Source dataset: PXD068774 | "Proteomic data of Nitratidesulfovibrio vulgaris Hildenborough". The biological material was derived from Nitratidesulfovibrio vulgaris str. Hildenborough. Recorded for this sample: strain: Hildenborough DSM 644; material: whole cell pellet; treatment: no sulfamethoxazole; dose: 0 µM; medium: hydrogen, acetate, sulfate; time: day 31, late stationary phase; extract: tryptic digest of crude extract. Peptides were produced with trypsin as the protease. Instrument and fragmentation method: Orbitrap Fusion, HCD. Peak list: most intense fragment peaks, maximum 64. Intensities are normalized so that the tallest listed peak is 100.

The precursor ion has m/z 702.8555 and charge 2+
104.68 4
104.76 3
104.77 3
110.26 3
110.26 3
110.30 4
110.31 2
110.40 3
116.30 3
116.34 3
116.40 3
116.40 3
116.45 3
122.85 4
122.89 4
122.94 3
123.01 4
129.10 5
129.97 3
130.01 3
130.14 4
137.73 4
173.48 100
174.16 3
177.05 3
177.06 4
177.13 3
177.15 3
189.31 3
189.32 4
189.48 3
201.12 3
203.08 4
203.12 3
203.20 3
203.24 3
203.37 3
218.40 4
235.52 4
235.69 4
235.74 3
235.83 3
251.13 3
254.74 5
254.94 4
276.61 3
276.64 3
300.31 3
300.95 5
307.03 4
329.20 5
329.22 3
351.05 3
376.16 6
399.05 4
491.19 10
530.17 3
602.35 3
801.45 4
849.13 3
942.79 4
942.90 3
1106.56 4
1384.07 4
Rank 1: DLM(+15.99)DIVGGAEALKG [60%]
Ion assignments:
104.68 4 ?
104.76 3 ?
104.77 3 ?
110.26 3 ?
110.26 3 ?
110.30 4 ?
110.31 2 ?
110.40 3 ?
116.30 3 ?
116.34 3 ?
116.40 3 ?
116.40 3 ?
116.45 3 ?
122.85 4 ?
122.89 4 ?
122.94 3 ?
123.01 4 ?
129.10 5 ?
129.97 3 ?
130.01 3 ?
130.14 4 ?
137.73 4 ?
173.48 100 ?
174.16 3 ?
177.05 3 ?
177.06 4 ?
177.13 3 ?
177.15 3 ?
189.31 3 ?
189.32 4 ?
189.48 3 ?
201.12 3 a2
203.08 4 ?
203.12 3 ?
203.20 3 ?
203.24 3 ?
203.37 3 ?
218.40 4 ?
235.52 4 ?
235.69 4 ?
235.74 3 ?
235.83 3 ?
251.13 3 ?
254.74 5 ?
254.94 4 ?
276.61 3 ?
276.64 3 ?
300.31 3 ?
300.95 5 ?
307.03 4 ?
329.20 5 ?
329.22 3 ?
351.05 3 ?
376.16 6 b3
399.05 4 ?
491.19 10 b4
530.17 3 ?
602.35 3 ?
801.45 4 y9
849.13 3 ?
942.79 4 ?
942.90 3 ?
1106.56 4 ?
1384.07 4 ?